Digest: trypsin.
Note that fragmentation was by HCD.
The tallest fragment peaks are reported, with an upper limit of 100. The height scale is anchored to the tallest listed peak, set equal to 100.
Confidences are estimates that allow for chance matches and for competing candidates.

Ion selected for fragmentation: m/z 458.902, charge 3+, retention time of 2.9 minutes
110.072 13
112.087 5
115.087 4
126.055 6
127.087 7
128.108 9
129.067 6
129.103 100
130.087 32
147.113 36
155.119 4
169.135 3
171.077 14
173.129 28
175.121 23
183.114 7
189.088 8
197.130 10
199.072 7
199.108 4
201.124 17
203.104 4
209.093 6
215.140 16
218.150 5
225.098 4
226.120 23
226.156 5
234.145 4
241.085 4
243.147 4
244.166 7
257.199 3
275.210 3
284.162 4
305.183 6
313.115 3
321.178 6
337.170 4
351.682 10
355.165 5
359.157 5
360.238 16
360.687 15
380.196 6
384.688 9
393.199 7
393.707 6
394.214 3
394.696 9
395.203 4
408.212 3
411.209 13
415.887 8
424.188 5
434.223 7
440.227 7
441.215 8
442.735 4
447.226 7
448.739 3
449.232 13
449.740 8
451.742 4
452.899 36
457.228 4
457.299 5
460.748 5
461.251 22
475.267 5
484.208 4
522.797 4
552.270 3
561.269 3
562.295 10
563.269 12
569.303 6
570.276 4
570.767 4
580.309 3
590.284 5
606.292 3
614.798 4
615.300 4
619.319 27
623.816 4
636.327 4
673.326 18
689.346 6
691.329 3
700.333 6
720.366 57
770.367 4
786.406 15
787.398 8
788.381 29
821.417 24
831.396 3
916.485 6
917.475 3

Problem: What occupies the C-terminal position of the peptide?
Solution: Lysine [K].

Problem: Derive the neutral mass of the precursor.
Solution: Evaluating 3 × (m/z − 1.00728) gives 1373.684 Da.

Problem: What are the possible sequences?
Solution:
1) ESNKKPQEESAK, 0.99

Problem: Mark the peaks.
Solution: y1-H2O (129.103); y1-NH3 (130.087); y1 (147.113); a2 (189.088); b2-H2O (199.072); y2-NH3 (201.124); y2 (218.150); y3 (305.183); b3-H2O (313.115); internal-PQE (355.165); y7^2+ (394.696); y11^3+ (415.887); y4 (434.223); b4-H2O (441.215); y8-H2O^2+ (449.740); parent-H2O^3+ (452.899); internal-PQEE (484.208); y9^2+ (522.797); y5 (563.269); b5-H2O (569.303); b10-H2O^2+ (570.276); b10-NH3^2+ (570.767); b11-NH3^2+ (606.292); b11^2+ (614.798); b11^2+ isotope (615.300); y6-H2O (673.326); y6 (691.329); y7-H2O (770.367); y7 (788.381); y8 (916.485)